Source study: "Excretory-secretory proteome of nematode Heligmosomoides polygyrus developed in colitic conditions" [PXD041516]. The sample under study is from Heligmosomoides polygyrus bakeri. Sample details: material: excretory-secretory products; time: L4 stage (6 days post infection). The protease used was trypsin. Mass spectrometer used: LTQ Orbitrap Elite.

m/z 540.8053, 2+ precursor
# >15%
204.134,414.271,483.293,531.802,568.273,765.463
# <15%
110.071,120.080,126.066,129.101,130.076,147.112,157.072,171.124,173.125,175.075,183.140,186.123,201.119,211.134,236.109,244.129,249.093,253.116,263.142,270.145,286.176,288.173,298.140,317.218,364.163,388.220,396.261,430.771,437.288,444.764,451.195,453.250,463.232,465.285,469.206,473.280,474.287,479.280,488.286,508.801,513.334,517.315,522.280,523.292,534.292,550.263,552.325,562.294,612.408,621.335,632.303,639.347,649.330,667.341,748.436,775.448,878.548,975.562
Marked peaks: 147.112: y1, 204.134: y2, 317.218: y3, 414.271: y4, 513.334: y5, 612.408: y6, 765.463: y7, 878.548: y8, 483.293: y9++, 469.206: b4, 568.273: b5, 667.341: b6, 129.101: y1-H2O, 186.123: y2-H2O, 396.261: y4-H2O, 748.436: y7-NH3, 474.287: y9-H2O++, 298.140: b3-H2O, 451.195: b4-H2O, 550.263: b5-H2O, 649.330: b6-H2O, 639.347: a6, 531.802: precursor-H2O++, 465.285: internal LH(ox)VV, 110.071: imm. H
Proposed sequence: DSLH(ox)VVPLGK, 0.45; or DSLH(ox)VVPIGK, 0.45
Mass alone cannot separate the I and L versions.